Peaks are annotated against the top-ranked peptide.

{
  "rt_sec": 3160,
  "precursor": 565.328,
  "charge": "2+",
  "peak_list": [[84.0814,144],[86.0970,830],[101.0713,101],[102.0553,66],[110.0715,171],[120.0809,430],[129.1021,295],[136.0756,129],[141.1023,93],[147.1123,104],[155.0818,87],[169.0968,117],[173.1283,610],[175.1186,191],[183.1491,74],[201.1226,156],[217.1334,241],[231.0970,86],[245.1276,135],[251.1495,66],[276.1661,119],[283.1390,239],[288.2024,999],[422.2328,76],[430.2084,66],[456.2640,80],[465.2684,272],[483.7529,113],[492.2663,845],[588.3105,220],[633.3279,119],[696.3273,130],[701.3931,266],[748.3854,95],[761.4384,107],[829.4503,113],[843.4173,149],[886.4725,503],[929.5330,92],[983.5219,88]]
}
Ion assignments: 147.1123: y1+ | 761.4384: y7+ | 929.5330: y9+ | 465.2684: y9++ | 201.1226: b2+ | 129.1021: y1-H2O+ | 456.2640: y9-H2O++ | 173.1283: a2+ | 84.0814: immonium K-NH3 | 86.0970: immonium L/I | 102.0553: immonium E
Plausible peptides: {"SIPATLALESK": "very likely, 90%"}
Mods: none
Formula: C50H88N12O17
Monoisotopic mass: 1128.6390 Da
Intensity explained: 31%
Bond coverage: 3 of 10
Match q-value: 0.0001
Neutral mass: 1128.641 Da
Order not fixed by the main ion series: S1-I2, P3-A4, T5-S10
Probably mixed in: FPGQLNADLR (2+), giving 175.1186: y1+ | 245.1276: b2+ | 288.2024: y2+ | 430.2084: b4+ | 588.3105: y5+ | 701.3931: y6+ | 829.4503: y7+ | 886.4725: y8+ | 983.5219: y9+

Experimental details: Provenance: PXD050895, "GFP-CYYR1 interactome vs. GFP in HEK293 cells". Species of origin: Homo sapiens. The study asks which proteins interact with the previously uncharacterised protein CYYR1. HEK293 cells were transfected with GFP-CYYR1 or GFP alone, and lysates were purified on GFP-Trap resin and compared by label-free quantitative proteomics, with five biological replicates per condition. Sample conditions: strain: HEK293; material: cell lysate; extract: GFP-Trap affinity pull-down. The sample was digested using trypsin. Fragmentation by HCD; spectra measured on Q Exactive HF-X.